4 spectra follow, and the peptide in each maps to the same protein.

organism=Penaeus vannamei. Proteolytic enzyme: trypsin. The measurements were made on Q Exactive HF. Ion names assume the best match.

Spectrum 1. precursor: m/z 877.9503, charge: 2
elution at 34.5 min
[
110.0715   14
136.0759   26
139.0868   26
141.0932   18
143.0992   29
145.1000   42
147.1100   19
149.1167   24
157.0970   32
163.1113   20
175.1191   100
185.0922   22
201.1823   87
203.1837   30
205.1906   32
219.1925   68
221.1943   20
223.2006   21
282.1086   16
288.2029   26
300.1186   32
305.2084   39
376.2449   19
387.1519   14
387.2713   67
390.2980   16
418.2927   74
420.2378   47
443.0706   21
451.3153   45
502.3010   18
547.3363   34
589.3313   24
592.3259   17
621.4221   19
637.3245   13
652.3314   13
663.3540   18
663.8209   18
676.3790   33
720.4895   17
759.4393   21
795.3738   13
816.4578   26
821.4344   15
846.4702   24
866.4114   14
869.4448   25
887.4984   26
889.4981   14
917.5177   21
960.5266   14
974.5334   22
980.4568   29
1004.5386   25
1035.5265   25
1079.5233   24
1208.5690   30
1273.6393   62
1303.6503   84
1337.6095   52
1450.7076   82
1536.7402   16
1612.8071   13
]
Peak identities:
175.12 y1
795.37 y6
866.41 y7
980.46 y8
1079.52 y9
1208.57 y10
1337.61 y11
418.29 b1
547.34 b2
676.38 b3
889.50 b5
960.53 b6
390.30 a1
869.44 parent-17^2
136.08 immonium Y
Proposed peptide: [iTRAQ8plex]-LEEVNAYNQTNR 0.99
Probably co-isolated: [iTRAQ8plex]-DTAASAVDVGLK[iTRAQ8plex], charge 2, m/z 878.00; its peaks: y1 451.32, b3 592.33, y3 621.42, y4 720.49, b6 821.43, b8 1035.53

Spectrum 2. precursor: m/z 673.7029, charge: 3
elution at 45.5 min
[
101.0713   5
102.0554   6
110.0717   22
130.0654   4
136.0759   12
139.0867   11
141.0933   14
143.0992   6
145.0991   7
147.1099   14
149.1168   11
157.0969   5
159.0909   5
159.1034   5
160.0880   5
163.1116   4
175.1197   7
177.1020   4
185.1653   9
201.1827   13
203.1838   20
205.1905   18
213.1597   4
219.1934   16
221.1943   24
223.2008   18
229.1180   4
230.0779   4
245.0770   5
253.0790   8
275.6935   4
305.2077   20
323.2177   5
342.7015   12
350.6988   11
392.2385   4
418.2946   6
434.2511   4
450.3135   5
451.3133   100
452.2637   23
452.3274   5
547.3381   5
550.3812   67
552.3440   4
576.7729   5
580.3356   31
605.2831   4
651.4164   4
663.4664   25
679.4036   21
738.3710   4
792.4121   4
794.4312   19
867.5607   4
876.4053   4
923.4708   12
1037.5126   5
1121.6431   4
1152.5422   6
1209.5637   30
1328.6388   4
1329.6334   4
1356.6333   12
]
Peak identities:
451.31 y1
550.38 y2
275.69 y2^2
663.47 y3
867.56 y5
580.34 b2
679.40 b3
794.43 b4
923.47 b5
1037.51 b6
1152.54 b7
1209.56 b8
1356.63 b9
552.34 a2
651.42 a3
1328.64 a9
185.17 int. LV-28
213.16 int. LV
230.08 int. ND
245.08 int. DE
101.07 immonium Q
102.06 immonium E
1329.63 a9 13C
Proposed peptide: [iTRAQ8plex]-FQVDENDGFLVK[iTRAQ8plex] 0.99

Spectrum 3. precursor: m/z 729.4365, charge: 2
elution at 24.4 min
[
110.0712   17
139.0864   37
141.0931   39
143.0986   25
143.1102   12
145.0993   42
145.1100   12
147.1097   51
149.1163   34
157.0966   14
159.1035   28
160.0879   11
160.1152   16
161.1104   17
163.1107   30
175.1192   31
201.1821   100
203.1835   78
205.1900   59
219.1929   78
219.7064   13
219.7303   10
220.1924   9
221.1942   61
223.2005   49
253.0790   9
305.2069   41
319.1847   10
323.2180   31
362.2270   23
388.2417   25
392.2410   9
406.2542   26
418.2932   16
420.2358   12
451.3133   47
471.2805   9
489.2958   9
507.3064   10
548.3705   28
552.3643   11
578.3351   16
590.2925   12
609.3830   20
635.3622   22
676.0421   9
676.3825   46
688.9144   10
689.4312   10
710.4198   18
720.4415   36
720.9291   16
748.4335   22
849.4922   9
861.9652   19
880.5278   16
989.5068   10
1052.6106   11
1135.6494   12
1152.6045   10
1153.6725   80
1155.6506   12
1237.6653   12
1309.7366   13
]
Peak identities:
451.31 y1
552.36 y2
609.38 y3
710.42 y4
880.53 y6
1052.61 y8
406.25 b1
507.31 b2
578.34 b3
635.36 b4
748.43 b5
849.49 b6
489.30 b2-18
720.44 parent-18^2
720.93 parent-17^2
Proposed peptide: [iTRAQ8plex]-TTAGLTGTK[iTRAQ8plex] 0.90

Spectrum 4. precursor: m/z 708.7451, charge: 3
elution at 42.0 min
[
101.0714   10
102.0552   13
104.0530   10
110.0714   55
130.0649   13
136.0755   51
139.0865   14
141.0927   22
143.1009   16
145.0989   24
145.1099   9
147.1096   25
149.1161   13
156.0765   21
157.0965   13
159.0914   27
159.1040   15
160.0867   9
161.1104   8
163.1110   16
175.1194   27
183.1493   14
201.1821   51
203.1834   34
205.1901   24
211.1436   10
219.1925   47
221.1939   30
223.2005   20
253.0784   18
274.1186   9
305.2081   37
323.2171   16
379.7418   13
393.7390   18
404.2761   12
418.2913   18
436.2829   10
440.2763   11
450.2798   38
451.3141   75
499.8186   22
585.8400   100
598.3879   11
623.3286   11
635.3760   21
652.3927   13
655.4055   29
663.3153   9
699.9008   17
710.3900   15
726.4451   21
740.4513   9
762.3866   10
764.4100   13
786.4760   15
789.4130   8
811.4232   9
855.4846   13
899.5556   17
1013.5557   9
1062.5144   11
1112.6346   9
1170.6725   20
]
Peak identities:
451.31 y1
598.39 y2
655.41 y3
726.45 y4
855.48 y5
786.48 b4
393.74 b4^2
899.56 b5
450.28 b5^2
499.82 b6^2
1170.67 b8
585.84 b8^2
635.38 b9^2
699.90 b10^2
102.06 immonium E
Proposed peptide: [iTRAQ8plex]-REPVIVGDVEAGFK[iTRAQ8plex] 0.99

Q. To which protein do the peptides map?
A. Xanthine dehydrogenase (C7M84_013571, A0A3R7NW33).

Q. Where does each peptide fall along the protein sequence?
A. TTAGLTGTK (44-52), FQVDENDGFLVK (434-445), REPVIVGDVEAGFK (665-678), LEEVNAYNQTNR (932-943).

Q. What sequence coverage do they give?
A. covered=47; length=1260 residues; coverage=4%